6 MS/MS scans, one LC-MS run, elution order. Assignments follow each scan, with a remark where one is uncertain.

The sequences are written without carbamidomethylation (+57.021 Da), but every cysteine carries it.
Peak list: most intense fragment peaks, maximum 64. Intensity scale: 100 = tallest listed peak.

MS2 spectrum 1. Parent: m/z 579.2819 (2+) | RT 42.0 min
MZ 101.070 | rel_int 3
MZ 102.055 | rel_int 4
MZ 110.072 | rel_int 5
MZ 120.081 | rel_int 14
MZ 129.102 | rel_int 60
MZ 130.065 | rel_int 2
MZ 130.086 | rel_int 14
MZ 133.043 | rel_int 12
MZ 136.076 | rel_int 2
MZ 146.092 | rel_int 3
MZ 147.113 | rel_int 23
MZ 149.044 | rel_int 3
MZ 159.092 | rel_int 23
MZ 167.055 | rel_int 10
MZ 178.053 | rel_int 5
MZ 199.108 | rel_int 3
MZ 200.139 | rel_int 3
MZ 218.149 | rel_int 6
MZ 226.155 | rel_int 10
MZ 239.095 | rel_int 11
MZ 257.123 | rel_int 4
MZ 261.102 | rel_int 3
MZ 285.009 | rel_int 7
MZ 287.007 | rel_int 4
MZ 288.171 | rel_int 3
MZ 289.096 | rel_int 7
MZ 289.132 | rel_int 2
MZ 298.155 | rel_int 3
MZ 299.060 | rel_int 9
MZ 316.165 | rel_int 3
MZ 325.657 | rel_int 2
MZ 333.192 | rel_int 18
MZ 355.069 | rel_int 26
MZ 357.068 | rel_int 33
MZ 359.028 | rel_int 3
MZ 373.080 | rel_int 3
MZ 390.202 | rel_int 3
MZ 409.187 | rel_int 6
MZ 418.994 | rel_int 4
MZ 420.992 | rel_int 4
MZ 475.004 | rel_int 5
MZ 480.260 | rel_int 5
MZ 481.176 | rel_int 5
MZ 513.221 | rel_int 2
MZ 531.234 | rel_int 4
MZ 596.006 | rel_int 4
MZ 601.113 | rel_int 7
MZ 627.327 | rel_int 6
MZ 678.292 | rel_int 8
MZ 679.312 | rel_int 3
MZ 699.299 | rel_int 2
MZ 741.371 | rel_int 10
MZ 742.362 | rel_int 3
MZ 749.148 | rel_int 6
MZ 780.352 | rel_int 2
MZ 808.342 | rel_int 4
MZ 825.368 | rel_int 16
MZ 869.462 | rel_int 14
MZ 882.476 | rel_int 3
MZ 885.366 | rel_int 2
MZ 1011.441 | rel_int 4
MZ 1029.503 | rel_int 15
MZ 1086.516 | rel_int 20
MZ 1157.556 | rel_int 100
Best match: AGCKNFFWK (confidence 0.99)
Monoisotopic mass: 1156.5488 Da
Ion assignments:
y1	147.113
y2	333.192
y3	480.260
y4	627.327
y5	741.371
y6	869.462
y7	1029.503
y8	1086.516
b3	289.096
b5	531.234
b6	678.292
b7	825.368
b8	1011.441
y1-H2O	129.102
y1-NH3	130.086
y2-NH3	316.165
b5-H2O	513.221
b7-NH3	808.342
a2	101.070
a3	261.102
prec	1157.556
NFF internal	409.187
imm F	120.081
imm C(cam)	133.043
imm W	159.092

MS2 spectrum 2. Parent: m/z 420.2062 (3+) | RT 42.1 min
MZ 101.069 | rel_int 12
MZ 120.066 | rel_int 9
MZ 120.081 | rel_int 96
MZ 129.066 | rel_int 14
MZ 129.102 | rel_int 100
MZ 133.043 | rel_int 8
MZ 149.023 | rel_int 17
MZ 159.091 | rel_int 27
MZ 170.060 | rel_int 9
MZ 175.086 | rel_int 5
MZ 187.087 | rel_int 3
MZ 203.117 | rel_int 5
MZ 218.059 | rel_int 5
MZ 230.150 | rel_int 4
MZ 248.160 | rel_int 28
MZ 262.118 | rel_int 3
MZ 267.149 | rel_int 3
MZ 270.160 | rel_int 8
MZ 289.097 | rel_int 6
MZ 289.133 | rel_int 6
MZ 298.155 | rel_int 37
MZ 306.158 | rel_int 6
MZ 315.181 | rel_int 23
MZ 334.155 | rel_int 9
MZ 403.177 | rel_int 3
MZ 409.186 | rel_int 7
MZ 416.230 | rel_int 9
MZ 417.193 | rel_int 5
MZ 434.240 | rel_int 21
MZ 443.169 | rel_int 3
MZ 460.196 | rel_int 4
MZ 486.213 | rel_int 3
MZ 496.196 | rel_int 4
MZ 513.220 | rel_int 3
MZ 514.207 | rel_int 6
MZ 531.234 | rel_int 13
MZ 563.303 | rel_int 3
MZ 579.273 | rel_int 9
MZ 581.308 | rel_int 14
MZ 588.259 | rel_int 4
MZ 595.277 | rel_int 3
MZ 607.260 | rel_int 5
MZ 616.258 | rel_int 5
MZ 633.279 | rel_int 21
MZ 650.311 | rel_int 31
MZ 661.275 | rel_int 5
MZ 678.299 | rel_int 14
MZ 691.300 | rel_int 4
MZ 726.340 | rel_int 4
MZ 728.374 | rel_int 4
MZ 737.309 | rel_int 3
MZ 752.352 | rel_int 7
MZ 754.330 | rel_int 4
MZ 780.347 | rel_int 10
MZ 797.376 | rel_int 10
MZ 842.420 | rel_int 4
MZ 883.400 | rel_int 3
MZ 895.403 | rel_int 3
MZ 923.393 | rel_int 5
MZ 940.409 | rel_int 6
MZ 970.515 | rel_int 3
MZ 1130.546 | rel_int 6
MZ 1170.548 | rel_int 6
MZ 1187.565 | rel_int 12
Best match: AGCKNFFWKT (confidence 0.99)
Monoisotopic mass: 1257.5965 Da
Ion assignments:
y1	120.066
y2	248.160
y3	434.240
y4	581.308
y5	728.374
y6	842.420
y7	970.515
y8	1130.546
y9	1187.565
b2	129.066
b3	289.097
b4	417.193
b5	531.234
b6	678.299
y2-H2O	230.150
y3-H2O	416.230
y4-H2O	563.303
y9-NH3	1170.548
b5-H2O	513.220
b5-NH3	514.207
b6-NH3	661.275
a2	101.069
a6	650.311
GC internal	218.059
NF internal	262.118
CK internal	289.133
FW-CO internal	306.158
WK internal	315.181
FW internal	334.155
CKN internal	403.177
NFF internal	409.186
GCKN internal	460.196
imm F	120.081
imm C(cam)	133.043
imm W	159.091

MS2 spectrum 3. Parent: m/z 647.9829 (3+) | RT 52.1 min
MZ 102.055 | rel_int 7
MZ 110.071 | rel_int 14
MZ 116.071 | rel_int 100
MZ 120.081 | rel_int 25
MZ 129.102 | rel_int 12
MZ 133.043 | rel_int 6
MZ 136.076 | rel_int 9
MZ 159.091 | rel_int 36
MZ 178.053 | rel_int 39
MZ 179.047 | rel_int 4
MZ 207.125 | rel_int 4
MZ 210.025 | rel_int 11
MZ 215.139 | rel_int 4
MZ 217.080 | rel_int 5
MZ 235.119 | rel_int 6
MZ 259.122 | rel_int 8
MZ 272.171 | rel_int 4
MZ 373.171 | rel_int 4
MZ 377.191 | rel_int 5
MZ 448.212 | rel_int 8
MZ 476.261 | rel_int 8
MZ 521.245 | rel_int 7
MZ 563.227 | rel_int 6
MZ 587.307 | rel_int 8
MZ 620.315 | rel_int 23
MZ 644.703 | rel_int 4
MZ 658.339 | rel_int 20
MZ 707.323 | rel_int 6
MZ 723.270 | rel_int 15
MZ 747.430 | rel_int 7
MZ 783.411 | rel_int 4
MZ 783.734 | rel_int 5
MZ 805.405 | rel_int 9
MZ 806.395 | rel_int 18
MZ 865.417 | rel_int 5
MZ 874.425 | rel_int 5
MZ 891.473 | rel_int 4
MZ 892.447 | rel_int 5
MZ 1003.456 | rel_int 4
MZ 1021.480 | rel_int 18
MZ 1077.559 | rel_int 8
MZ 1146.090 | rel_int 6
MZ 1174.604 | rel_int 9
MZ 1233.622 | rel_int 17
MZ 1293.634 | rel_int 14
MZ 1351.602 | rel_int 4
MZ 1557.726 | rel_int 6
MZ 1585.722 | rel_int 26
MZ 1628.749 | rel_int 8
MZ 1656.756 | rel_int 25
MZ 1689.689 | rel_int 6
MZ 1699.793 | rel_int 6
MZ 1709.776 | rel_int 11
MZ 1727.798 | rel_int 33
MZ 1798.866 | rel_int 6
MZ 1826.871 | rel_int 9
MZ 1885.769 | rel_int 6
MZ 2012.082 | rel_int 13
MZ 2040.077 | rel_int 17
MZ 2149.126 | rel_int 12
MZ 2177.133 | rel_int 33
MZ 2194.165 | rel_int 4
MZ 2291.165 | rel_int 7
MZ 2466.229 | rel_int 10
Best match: KEDTLAFSEWGSPHAAVP (confidence 0.99)
Monoisotopic mass: 1940.9268 Da
Ion assignments:
y1	116.071
y2	215.139
b3	373.171
b5	587.307
b6	658.339
b7	805.405
b8	892.447
b9	1021.480
b12	1351.602
b14	1585.722
b15	1656.756
b16	1727.798
b17	1826.871
b8-H2O	874.425
b16-H2O	1709.776
a14	1557.726
a16	1699.793
a17	1798.866
PH-CO internal	207.125
DT internal	217.080
PH internal	235.119
PHAA internal	377.191
PHAAV internal	476.261
imm E	102.055
imm H	110.071
imm F	120.081
imm W	159.091

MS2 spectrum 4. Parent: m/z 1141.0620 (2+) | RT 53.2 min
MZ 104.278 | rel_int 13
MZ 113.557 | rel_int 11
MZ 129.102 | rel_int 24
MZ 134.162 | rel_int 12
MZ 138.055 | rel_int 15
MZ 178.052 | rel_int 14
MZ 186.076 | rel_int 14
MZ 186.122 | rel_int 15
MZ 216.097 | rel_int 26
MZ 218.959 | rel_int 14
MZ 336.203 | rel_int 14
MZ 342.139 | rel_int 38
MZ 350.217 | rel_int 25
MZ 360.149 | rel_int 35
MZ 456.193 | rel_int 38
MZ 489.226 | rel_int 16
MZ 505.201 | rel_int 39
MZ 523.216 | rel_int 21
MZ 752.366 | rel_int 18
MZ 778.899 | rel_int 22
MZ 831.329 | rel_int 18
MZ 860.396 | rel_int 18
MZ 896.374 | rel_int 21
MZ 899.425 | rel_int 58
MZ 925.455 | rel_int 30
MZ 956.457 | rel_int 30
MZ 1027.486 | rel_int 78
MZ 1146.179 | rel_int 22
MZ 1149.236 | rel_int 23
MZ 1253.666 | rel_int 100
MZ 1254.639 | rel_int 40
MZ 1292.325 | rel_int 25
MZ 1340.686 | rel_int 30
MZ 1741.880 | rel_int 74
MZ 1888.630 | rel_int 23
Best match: LVHSSNNFGAILSSTNVGSNTY-(amid) (confidence 0.90)
Monoisotopic mass: 2280.1135 Da
Ion assignments:
y12	1254.639
b3	350.217
b7	752.366
b8	899.425
b9	956.457
b10	1027.486
b12	1253.666
b13	1340.686
b17	1741.880
y5-NH3	523.216
TN internal	216.097
GSNT internal	360.149

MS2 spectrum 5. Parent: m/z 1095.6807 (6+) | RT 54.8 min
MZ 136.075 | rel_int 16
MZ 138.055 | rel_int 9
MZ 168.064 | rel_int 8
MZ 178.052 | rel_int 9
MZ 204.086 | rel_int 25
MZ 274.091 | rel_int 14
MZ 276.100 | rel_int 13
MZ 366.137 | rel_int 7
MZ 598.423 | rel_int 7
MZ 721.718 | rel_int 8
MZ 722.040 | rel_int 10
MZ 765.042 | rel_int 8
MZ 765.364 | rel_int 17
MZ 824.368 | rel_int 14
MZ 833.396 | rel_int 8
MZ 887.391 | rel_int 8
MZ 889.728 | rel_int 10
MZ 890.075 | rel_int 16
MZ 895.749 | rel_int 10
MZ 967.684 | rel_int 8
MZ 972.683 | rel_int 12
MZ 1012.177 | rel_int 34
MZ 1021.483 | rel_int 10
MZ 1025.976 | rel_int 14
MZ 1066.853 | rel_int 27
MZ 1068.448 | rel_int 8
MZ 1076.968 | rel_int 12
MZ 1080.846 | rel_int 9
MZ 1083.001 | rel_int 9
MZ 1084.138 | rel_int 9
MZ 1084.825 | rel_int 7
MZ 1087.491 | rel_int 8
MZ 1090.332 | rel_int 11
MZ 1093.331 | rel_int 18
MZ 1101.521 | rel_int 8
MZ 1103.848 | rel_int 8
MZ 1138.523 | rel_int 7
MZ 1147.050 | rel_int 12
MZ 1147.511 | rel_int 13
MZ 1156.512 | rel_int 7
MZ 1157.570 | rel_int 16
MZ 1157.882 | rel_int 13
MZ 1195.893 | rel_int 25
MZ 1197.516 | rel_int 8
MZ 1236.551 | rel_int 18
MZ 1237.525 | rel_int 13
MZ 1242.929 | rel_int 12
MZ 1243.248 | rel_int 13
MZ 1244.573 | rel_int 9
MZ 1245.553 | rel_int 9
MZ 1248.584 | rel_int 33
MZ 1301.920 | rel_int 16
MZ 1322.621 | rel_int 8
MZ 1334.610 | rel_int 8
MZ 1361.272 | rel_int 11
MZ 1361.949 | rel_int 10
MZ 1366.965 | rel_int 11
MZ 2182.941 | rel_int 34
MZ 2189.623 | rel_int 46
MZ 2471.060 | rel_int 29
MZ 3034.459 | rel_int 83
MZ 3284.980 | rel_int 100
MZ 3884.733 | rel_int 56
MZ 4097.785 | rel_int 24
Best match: no peptide assigned

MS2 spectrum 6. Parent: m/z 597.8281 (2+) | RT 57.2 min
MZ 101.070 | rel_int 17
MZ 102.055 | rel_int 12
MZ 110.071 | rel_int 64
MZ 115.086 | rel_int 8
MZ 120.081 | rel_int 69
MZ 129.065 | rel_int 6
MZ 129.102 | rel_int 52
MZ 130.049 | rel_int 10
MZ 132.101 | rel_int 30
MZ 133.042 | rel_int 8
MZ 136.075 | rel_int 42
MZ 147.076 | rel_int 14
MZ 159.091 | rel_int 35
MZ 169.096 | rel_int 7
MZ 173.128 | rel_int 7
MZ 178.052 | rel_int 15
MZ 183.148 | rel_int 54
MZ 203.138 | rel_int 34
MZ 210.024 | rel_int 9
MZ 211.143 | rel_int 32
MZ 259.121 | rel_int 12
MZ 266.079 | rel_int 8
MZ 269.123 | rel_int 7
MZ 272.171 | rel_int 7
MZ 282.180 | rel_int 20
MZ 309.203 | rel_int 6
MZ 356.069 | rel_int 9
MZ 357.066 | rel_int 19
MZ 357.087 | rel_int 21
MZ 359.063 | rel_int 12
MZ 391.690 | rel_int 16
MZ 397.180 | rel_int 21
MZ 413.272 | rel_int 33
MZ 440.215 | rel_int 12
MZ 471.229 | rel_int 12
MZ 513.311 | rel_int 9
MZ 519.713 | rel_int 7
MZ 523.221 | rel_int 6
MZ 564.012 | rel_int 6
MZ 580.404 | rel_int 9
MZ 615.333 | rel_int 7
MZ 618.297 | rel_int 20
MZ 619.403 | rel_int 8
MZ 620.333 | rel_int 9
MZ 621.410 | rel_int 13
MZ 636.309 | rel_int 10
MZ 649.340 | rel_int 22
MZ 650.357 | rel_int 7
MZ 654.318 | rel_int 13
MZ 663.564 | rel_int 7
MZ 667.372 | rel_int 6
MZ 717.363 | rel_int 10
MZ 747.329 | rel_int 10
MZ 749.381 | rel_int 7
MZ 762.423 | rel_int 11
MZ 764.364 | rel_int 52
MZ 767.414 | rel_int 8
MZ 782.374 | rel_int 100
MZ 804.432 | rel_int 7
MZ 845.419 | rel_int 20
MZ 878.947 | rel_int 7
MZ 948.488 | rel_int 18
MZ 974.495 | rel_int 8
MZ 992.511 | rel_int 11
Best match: GGGPGAGSLQPLAL (confidence 0.90)
Monoisotopic mass: 1193.6404 Da
Ion assignments:
y1	132.101
y2	203.138
y4	413.272
b4	269.123
b6	397.180
b9	654.318
b10	782.374
b12	992.511
b8-H2O	523.221
b9-H2O	636.309
b10-H2O	764.364
b12-H2O	974.495
PLA internal	282.180
imm Q	101.070

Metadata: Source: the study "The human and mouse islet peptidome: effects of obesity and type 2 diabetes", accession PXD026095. The study's record names Homo sapiens and Mus musculus. Islet or cell lysis in guanidine HCl, organic solvent precipitation, Oasis PRiME HLB µElution SPE, reduction and alkylation of lysates; nano LC-ESI positive on Q Exactive Plus, top-10 DDA plus targeted product ion scans; PEAKS search. The spectra come from peptides that were not subjected to protease digestion.